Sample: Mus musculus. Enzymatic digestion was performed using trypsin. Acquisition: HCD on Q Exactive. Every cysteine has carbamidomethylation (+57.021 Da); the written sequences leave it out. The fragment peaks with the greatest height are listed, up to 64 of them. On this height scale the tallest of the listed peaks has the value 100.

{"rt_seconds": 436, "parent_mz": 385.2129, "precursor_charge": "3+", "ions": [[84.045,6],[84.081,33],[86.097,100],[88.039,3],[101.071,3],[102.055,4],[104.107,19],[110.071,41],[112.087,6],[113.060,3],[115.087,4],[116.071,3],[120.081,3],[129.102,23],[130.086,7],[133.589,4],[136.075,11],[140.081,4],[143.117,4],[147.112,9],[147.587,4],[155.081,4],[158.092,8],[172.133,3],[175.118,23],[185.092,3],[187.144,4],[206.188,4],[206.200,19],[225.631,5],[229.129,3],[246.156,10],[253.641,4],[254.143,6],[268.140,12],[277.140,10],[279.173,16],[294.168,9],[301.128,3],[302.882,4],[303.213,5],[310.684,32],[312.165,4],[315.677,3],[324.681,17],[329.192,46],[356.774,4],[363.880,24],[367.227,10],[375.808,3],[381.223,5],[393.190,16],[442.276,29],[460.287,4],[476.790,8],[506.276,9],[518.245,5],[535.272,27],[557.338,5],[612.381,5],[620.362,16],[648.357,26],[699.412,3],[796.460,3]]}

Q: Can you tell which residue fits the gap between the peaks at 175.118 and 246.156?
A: Gap: 71.038 | Match: alanine (A) | Residue mass: 71.037

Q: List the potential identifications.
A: HRPSGLIM(ox)AR
Estimated probability: 99%

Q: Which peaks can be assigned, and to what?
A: imm L/I 86.097, imm H 110.071, imm R-NH3 112.087, b2(2+) 147.587, y1-NH3 158.092, y1 175.118, int(PS) 185.092, y2-NH3 229.129, y2 246.156, y4(2+) 253.641, b5(2+) 268.140, b2-NH3 277.140, b2 294.168, b6-H2O(2+) 315.677, b6(2+) 324.681, y3-CH4SO 329.192, precursor-CH4SO(3+) 363.880, b7(2+) 381.223, y3 393.190, y4-CH4SO 442.276, y4 506.276, b5-NH3 518.245, b5 535.272, y6-CH4SO 612.381, a6 620.362, b6 648.357, y7-CH4SO 699.412, y8-CH4SO 796.460

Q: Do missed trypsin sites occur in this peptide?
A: None were missed.

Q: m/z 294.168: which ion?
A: Assignment for m/z 294.168: b2, i.e. the first 2 residues (HR), charge 1+.